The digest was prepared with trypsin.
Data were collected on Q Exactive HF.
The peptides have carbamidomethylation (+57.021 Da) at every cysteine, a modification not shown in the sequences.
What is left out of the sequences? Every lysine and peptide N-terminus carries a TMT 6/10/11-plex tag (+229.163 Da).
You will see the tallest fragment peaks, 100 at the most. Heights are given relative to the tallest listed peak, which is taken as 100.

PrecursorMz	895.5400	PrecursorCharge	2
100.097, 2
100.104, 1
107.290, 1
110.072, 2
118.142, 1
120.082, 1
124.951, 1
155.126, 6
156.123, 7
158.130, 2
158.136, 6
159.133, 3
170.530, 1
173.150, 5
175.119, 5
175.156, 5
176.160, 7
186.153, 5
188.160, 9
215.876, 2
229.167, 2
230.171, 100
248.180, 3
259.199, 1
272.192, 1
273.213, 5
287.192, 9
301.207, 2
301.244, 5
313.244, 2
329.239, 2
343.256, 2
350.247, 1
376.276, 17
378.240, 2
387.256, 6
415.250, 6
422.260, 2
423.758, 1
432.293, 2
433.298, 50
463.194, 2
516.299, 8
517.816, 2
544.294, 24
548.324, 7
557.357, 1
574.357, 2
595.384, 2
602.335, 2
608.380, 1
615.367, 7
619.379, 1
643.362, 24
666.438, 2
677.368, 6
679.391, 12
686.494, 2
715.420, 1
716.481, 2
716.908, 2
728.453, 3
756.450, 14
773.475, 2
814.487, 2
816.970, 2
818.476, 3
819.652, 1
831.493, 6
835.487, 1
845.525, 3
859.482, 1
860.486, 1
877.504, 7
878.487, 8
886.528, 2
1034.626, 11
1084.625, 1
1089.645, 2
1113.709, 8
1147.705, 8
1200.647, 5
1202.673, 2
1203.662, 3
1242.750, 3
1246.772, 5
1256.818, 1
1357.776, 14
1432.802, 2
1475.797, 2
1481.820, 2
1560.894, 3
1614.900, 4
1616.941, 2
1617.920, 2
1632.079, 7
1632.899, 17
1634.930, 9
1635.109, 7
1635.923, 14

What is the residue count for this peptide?
10 residues long.

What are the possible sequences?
{"GQEVIKEDGK": "99%"}

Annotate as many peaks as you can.
tag ion = 230.171, a1 = 259.199, b1 = 287.192, y1 = 376.276, a2 = 387.256, b2 = 415.250, y2 = 433.298, a3 = 516.299, y5²⁺ = 517.816, b3 = 544.294, y3 = 548.324, b6²⁺ = 557.357, y6²⁺ = 574.357, KED internal = 602.335, a4 = 615.367, b4 = 643.362, y4 = 677.368, b8²⁺ = 679.391, IKED internal = 715.420, a5 = 728.453, b5 = 756.450, precursor-H2O²⁺ = 886.528, y5 = 1034.626, b6 = 1113.709, y6 = 1147.705, b7 = 1242.750, y7 = 1246.772, b8 = 1357.776

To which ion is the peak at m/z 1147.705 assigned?
The annotation at m/z 1147.705 is y6, which stands for the last 6 residues (IKEDGK), charge 1+.